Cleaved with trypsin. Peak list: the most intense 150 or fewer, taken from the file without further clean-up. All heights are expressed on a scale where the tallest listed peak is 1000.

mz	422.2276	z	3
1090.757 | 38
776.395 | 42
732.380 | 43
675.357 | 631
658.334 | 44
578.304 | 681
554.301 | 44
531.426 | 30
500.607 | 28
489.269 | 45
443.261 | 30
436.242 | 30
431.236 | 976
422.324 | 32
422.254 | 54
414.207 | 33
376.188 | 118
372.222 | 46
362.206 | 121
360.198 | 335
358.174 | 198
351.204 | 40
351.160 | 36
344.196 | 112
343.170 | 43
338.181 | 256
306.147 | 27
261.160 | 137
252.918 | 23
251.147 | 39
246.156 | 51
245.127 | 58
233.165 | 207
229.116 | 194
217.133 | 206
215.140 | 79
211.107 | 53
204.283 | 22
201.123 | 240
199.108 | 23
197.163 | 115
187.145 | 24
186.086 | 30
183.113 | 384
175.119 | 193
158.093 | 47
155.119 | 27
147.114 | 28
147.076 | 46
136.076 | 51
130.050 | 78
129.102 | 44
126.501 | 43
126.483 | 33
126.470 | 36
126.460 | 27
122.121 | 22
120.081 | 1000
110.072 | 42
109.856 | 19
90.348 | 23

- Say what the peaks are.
  120.081 imm F
431.236 y4
578.304 y5
675.357 y6
360.198 y3
338.181 y6²⁺
201.123 a2
233.165 internal FL-CO
217.133 internal PF-CO
358.174 b3-H2O
229.116 b2
175.119 y1
261.160 internal FL
362.206 internal FLT
376.188 b3
344.196 internal FLT-H2O
215.140 internal LT
245.127 internal PF
211.107 b2-H2O
246.156 y2
158.093 y1-NH3
489.269 b4
658.334 y6-NH3
343.170 y3-NH3
776.395 y7
414.207 y4-NH3
436.242 y8-H2O²⁺
186.086 internal AN
187.145 internal LT-CO
199.108 internal TP

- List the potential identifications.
  EVFLTPFANAR
Assignment confidence: high, 99%

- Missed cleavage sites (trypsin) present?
  Missed cleavages: none.

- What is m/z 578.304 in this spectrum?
  For m/z 578.304, the assignment is y5: the last 5 residues (FANAR), charge 1+.

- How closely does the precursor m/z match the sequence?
  The calculated m/z is 422.2277, so the error is -0.2 ppm.